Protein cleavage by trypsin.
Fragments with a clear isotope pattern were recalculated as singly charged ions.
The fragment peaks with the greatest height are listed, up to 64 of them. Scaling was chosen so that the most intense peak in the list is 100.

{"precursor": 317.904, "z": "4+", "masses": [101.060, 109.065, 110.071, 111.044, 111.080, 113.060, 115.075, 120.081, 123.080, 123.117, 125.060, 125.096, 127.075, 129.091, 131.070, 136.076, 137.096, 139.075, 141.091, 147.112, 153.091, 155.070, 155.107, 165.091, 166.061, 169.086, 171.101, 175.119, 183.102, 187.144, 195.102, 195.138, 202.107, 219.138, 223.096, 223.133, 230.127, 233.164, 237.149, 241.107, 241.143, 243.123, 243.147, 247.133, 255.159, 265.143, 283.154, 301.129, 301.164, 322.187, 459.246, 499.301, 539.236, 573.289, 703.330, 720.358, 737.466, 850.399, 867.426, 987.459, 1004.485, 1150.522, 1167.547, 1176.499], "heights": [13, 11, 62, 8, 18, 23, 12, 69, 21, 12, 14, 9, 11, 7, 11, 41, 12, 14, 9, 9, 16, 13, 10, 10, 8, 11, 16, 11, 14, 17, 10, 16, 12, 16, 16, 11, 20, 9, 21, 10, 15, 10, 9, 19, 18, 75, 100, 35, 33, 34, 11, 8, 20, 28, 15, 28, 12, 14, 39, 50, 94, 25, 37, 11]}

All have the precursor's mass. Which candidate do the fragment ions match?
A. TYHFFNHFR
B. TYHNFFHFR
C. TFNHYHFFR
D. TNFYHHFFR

A; TYHFFNHFR. b and y ions matched: 9 for A, 7 for B, 3 for C and 3 for D.

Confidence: very strong
Fragment assignments: Imm-H 110.07; Imm-F 120.08; Imm-Y 136.08; y1 175.12; y3++ 230.13; internal-YH 301.13; y2 322.19; y3 459.25; b8-NH3++ 539.24; y4 573.29; y5-NH3 703.33; y5 720.36; y6-NH3 850.40; y6 867.43; y7-NH3 987.46; y7 1004.49; y8-NH3 1150.52; y8 1167.55